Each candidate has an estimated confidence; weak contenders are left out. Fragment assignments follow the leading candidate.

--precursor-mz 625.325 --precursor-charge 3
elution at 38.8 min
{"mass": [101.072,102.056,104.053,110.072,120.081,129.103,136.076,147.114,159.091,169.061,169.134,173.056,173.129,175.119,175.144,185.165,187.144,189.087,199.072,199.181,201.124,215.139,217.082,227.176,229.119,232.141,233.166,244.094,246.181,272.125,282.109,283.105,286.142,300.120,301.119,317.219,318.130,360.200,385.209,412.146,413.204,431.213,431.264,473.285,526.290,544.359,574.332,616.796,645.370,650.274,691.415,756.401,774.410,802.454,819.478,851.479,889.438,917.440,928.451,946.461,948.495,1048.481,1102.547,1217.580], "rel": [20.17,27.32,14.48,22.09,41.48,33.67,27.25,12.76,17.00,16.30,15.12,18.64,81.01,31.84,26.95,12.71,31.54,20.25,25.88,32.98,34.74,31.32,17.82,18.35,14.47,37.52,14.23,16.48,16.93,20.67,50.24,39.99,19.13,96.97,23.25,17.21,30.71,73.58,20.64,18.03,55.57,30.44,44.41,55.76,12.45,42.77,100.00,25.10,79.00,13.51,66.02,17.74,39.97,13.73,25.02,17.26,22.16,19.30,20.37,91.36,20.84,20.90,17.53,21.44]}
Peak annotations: 574.332 -> y5; 300.120 -> b3-18; 946.461 -> y9; 645.370 -> y6; 360.200 -> y3; 473.285 -> y4; 413.204 -> b4-18; 774.410 -> y7; 232.141 -> y2; 201.124 -> int. ID-28; 199.181 -> int. II-28; 175.119 -> y1; 187.144 -> int. TI-28; 215.139 -> int. TI; 318.130 -> b3; 431.213 -> b4; 102.056 -> Imm-E; 199.072 -> b2-18; 889.438 -> y8; 1217.580 -> y12; 272.125 -> int. DGV; 385.209 -> int. IDGV; 928.451 -> y9-18; 189.087 -> a2; 101.072 -> Imm-Q; 286.142 -> int. IDG; 173.056 -> int. DG; 227.176 -> int. II; 217.082 -> b2; 756.401 -> y7-18; 1102.547 -> y11; 229.119 -> int. ID; 526.290 -> b5-18
Best match: DTTIIIDGVGDEATIQGR
Estimated confidence: 99%
Also possible: none found
Molecular formula: C78H132N22O31; Share of listed intensity explained: 59%; Backbone bonds with an ion: 14 of 17; Stretches of unproven order: D1-T2, G8-V9

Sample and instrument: Enzymatic digestion was performed using trypsin. Note that the instrument was Q Exactive.